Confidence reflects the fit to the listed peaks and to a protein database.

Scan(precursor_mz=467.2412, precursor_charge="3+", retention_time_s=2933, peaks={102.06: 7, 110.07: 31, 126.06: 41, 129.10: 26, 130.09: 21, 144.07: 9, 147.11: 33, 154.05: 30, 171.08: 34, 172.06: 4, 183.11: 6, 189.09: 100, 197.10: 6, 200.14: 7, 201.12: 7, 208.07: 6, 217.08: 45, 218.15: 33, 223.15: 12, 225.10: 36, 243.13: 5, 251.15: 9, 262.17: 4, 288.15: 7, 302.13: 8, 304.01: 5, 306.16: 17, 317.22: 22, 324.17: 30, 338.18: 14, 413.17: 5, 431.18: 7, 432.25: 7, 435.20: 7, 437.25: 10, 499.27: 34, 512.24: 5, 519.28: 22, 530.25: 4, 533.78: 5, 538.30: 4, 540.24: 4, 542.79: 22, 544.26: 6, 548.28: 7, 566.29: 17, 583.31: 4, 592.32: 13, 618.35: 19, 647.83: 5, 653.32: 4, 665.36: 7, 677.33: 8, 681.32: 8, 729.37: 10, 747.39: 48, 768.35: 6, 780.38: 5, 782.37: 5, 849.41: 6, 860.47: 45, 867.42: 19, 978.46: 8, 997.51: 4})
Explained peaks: 189.09 -> a2, 747.39 -> y7, 217.08 -> b2, 860.47 -> y8, 225.10 -> int SH, 499.27 -> y9++, 218.15 -> y2, 147.11 -> y1, 110.07 -> immonium H, 324.17 -> int VSH, 129.10 -> y1-H2O, 519.28 -> y5, 317.22 -> y3, 542.79 -> y10++, 130.09 -> y1-NH3, 618.35 -> y6, 306.16 -> int VSH-H2O, 338.18 -> int SHI, 592.32 -> y11++, 223.15 -> int HI-CO, 729.37 -> y7-H2O, 437.25 -> int VSHI, 251.15 -> int HI, 302.13 -> int VSD, 431.18 -> int EVSD, 200.14 -> y2-H2O, 102.06 -> immonium E, 201.12 -> y2-NH3, 432.25 -> y4, 197.10 -> int SH-CO, 533.78 -> y10-H2O++, 647.83 -> y12-H2O++, 782.37 -> b7, 243.13 -> int IE, 583.31 -> y11-H2O++, 653.32 -> b6, 540.24 -> b5
ID: SEVSHIEVSDVAK - 99%
Modifications: none | Formula: C59H98N16O23 | Error: +1.9 ppm | Explained intensity: 73% | Cleavages seen: 11 of 12 | From protein: acylphosphatase (HCBAA847_0694, A0AAI8QGG3) | Residues: 73-85 | Protein's organism: Helicobacter cinaedi | Neutral mass: 1398.702 Da | Order taken from the database: S1-E2

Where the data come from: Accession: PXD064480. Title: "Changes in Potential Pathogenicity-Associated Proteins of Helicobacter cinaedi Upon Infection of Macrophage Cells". Material from Helicobacter cinaedi CCUG 18818 = ATCC BAA-847 was analysed. The peptides result from digestion with trypsin. Run on Q Exactive HF.